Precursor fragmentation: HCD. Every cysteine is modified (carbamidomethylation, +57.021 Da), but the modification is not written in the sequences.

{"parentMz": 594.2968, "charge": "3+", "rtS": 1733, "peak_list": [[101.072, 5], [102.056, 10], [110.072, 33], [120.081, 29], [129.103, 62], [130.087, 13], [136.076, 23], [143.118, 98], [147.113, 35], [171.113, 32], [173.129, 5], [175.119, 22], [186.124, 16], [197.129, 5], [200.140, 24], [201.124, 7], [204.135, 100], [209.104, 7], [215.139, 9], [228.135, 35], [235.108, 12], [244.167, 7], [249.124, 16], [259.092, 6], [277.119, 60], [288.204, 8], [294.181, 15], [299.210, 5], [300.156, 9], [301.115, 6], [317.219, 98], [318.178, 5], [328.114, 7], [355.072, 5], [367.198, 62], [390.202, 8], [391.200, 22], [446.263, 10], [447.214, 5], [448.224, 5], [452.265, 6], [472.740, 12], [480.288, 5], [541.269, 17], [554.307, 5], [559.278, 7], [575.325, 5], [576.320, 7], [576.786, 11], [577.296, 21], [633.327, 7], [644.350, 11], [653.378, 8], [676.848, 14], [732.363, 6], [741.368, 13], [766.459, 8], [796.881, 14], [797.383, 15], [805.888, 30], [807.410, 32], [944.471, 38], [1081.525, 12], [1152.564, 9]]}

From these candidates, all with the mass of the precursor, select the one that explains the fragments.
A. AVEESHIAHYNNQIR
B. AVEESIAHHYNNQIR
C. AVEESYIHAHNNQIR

The answer is B, AVEESIAHHYNNQIR. b and y ions matched: 12 for A, 16 for B and 10 for C.

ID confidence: 0.99
Assignments: 143.118 is a2+ | 944.471 is y7+ | 110.072 is H immonium | 171.113 is b2+ | 807.410 is y6+ | 805.888 is y13++ | 136.076 is Y immonium | 175.119 is y1+ | 541.269 is y8++ | 797.383 is y13-NH3++ | 676.848 is y11++ | 796.881 is y13-H2O++ | 741.368 is y12++ | 1081.525 is y8+ | 472.740 is y7++ | 644.350 is y5+ | 576.786 is y9++ | 102.056 is E immonium | 1152.564 is y9+ | 300.156 is b3+ | 288.204 is y2+ | 633.327 is y10++ | 732.363 is y12-H2O++ | 101.072 is Q immonium